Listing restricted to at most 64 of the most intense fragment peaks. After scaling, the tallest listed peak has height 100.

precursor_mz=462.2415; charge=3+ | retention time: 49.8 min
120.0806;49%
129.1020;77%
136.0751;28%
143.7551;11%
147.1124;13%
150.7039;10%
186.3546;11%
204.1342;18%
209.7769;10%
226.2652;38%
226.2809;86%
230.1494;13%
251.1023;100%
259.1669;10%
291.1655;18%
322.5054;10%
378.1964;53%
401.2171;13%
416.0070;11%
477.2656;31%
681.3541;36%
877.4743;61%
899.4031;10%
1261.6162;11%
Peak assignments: y(1) +K (147.1124); y(2) +G (204.1342); y(3) +S (291.1655); y(4) +S (378.1964); y(5) +V (477.2656); y(7) +GF (681.3541); y(9) +PV (877.4743); y(1)-18 (129.1020); a(2) (251.1023); internal TK (230.1494); internal PVGF (401.2171); immonium F (120.0806); immonium Y (136.0751)
Possible peptides:
- DYTKPVGFVSSGK, probability 0.99
Modifications: none
Chemical formula: C63H97N15O20
Error: -0.5 ppm
Explained intensity: 70%
Backbone bonds with an ion: 7 of 12
Precursor neutral mass: 1383.703 Da
Order not shown by the fragments: D1-K4, P5-V6, G7-F8

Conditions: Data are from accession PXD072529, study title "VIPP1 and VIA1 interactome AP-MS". The study covers Synechocystis sp. PCC 6803 and Chlamydomonas reinhardtii. The digestion used trypsin. Fragmented by HCD.